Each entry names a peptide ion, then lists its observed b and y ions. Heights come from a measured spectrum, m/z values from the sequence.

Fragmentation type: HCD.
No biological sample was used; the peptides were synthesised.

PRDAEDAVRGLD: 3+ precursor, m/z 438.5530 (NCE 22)
134.045 41 y1
185.098 2 b3^2
220.616 5 b4^2
247.129 2 y2
254.161 3 b2
280.164 7 y5^2
285.138 52 b5^2
304.150 2 y3
315.682 14 y6^2
342.651 74 b6^2
373.196 10 y7^2
378.170 31 b7^2
427.704 3 b8^2
440.225 10 b4
460.251 40 y4
505.754 16 b9^2
534.265 22 b10^2
559.320 63 y5
569.268 26 b5
590.807 100 b11^2
608.799 3 y11^2
630.357 30 y6
684.295 29 b6
745.384 33 y7
755.332 18 b7

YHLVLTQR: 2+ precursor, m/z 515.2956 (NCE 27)
175.119 3 y1
301.130 81 b2
404.225 5 y3
414.214 28 b3
433.764 49 y7^2
513.282 5 b4
517.309 18 y4
616.378 43 y5
626.366 3 b5
729.462 100 y6

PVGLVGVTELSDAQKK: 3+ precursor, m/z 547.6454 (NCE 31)
147.113 8 y1
197.128 32 b2
254.150 22 b3
275.208 14 y2
338.685 9 y6^2
367.234 25 b4
395.227 14 y7^2
403.266 3 y3
459.748 8 y8^2
466.302 18 b5
474.303 21 y4
510.272 24 y9^2
523.324 45 b6
559.806 4 y10^2
588.317 25 y11^2
589.330 26 y5
622.392 30 b7
637.851 28 y12^2
676.362 100 y6
694.393 6 y13^2
722.904 62 y14^2
772.438 25 y15^2
789.446 62 y7
852.483 16 b9
918.489 37 y8
1019.537 63 y9
1118.605 3 y10
1175.627 32 y11
1274.695 3 y12

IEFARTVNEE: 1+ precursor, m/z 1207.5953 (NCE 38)
243.134 100 b2
390.202 44 b3
391.146 6 y3
461.239 12 b4
617.341 29 b5
718.388 6 b6
747.363 7 y6
817.457 2 b7
818.400 6 y7
931.500 7 b8
965.469 25 y8
1060.542 11 b9
1094.511 2 y9

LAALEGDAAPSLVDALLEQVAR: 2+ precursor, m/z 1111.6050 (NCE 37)
175.119 24 y1
185.128 90 b2
246.156 10 y2
256.166 100 b3
345.224 12 y3
369.250 11 b4
473.283 23 y4
498.292 4 b5
555.314 5 b6
602.326 8 y5
670.341 5 b7
715.410 8 y6
741.378 3 b8
828.494 5 y7
899.531 47 y8
1014.558 10 y9
1113.626 8 y10
1226.710 3 y11
1313.742 4 y12
1410.795 61 y13
1481.832 11 y14
1552.869 9 y15
1667.896 2 y16
1724.918 7 y17
1853.960 2 y18

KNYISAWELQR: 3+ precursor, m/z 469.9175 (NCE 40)
136.074 8 imm. Y
175.119 55 y1
208.634 2 y3^2
243.145 8 b2
303.178 27 y2
406.208 19 b3
416.262 73 y3
519.293 5 b4
545.304 100 y4
606.325 3 b5
677.362 10 b6
731.383 30 y5
802.421 6 y6
889.453 3 y7

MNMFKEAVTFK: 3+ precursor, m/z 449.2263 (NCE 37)
147.113 100 y1
246.091 69 b2
294.181 77 y2
377.131 8 b3
395.229 83 y3
411.740 13 y7^2
485.274 7 y8^2
494.297 22 y4
550.794 3 y9^2
565.334 40 y5
694.377 57 y6
822.472 29 y7
969.540 19 y8

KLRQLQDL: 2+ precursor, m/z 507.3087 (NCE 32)
132.102 20 y1
242.186 2 b2
247.129 24 y2
320.219 16 b5^2
375.187 7 y3
384.248 29 b6^2
398.287 5 b3
441.761 100 b7^2
526.346 9 b4
639.430 29 b5
767.489 33 b6
772.431 31 y6
882.516 18 b7
885.515 35 y7

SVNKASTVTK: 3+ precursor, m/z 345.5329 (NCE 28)
147.113 43 y1
187.108 26 b2
248.160 68 y2
301.151 4 b3
347.229 19 y3
367.724 22 y7^2
424.745 41 y8^2
448.277 14 y4
474.280 10 y9^2
500.283 7 b5
535.309 38 y5
606.346 100 y6
734.441 15 y7
848.484 3 y8

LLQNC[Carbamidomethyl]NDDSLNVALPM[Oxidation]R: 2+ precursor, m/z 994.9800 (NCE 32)
175.119 8 y1
227.175 10 b2
322.154 2 y2
419.207 100 y3
469.277 6 b4
532.291 22 y4
603.328 29 y5
629.308 3 b5
702.397 8 y6
816.440 11 y7
858.377 1 b7
929.524 4 y8
973.404 1 b8
1016.556 6 y9
1131.583 5 y10
1246.610 4 y11
1360.653 6 y12
1386.632 2 b12
1457.669 6 b13
1520.683 4 y13
1570.753 9 b14
1634.726 4 y14

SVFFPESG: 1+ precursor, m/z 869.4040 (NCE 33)
163.071 2 y2
187.108 30 b2
292.114 7 y3
334.176 53 b3
389.167 100 y4
481.245 2 b4
536.235 17 y5

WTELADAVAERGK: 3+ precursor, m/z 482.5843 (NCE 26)
147.113 11 y1
280.661 17 y5^2
288.134 22 b2
330.195 22 y6^2
360.235 6 y3
365.714 28 y7^2
423.227 17 y8^2
458.746 39 y9^2
489.278 17 y4
515.288 56 y10^2
560.315 89 y5
579.809 94 y11^2
630.333 100 y12^2
659.383 22 y6
730.421 11 y7
845.448 11 y8
916.485 11 y9

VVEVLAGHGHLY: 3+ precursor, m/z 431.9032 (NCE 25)
182.081 30 y1
199.144 30 b2
295.165 11 y2
328.187 7 b3
377.685 7 y7^2
431.743 17 b9^2
432.224 100 y3
434.227 19 y8^2
483.761 15 y9^2
489.246 4 y4
548.283 68 y10^2
597.817 34 y11^2
626.305 5 y5
683.326 22 y6
754.363 26 y7
867.447 28 y8
966.516 4 y9